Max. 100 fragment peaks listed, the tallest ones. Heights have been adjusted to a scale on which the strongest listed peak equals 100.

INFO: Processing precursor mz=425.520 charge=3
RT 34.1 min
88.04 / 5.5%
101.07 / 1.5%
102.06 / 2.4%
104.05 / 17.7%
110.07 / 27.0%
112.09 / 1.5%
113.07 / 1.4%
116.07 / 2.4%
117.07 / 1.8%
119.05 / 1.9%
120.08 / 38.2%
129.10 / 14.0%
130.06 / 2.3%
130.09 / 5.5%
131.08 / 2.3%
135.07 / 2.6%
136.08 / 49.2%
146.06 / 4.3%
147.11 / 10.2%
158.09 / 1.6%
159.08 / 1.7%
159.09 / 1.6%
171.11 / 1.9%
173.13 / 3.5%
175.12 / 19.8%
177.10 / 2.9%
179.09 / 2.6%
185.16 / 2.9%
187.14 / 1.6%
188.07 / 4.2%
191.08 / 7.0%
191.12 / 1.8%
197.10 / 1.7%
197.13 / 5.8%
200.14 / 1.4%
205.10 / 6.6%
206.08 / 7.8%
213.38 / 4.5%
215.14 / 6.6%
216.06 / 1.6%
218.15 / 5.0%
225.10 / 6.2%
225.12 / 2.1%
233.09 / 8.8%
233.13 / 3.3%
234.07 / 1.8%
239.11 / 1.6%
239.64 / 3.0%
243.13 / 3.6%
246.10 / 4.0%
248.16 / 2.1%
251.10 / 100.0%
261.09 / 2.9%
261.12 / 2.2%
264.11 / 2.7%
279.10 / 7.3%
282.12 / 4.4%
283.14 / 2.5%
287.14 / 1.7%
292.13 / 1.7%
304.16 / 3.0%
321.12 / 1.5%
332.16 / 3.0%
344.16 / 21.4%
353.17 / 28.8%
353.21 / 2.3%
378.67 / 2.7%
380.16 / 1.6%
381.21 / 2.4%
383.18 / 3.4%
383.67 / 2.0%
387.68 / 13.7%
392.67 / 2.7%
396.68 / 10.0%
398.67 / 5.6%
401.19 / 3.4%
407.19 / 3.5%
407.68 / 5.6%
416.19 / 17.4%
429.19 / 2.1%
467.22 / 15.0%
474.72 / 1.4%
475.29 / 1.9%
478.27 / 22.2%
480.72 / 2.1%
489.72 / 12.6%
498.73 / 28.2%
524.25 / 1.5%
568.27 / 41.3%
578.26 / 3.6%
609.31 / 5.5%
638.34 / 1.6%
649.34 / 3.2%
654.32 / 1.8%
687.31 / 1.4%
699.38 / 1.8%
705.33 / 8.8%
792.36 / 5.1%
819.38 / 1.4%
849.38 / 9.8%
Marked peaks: 175.12 is y1, 304.16 is y2, 467.22 is y3, 568.27 is y4, 705.33 is y5, 353.17 is y5 2+, 792.36 is y6, 396.68 is y6 2+, 849.38 is y7, 498.73 is y8 2+, 279.10 is b2, 158.09 is y1-NH3, 287.14 is y2-NH3, 344.16 is y5-H2O 2+, 387.68 is y6-H2O 2+, 416.19 is y7-H2O 2+, 489.72 is y8-H2O 2+, 261.09 is b2-H2O, 88.04 is a1, 251.10 is a2, 177.10 is internal FG-CO, 197.10 is internal SH-CO, 205.10 is internal FG, 225.10 is internal SH, 239.11 is internal HT, 264.11 is internal GSH-H2O, 282.12 is internal GSH, 292.13 is internal FGS, 429.19 is internal FGSH, 102.06 is imm E, 110.07 is imm H, 112.09 is imm R-NH3, 120.08 is imm F, 136.08 is imm Y
Sequence: DYFGSHTYER
Assignment confidence: very high, 99%
PTMs: none
Theoretical neutral mass: 1273.5364 Da
Cleavages seen: 8 of 9
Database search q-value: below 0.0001
Neutral mass: 1273.538 Da
Residues the ladder does not order: D1-Y2

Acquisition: Taxonomy: Maribacter sp. MAR_2009_72. The digestion used trypsin. The fragmentation method was HCD, and the measurements were made on Q Exactive HF.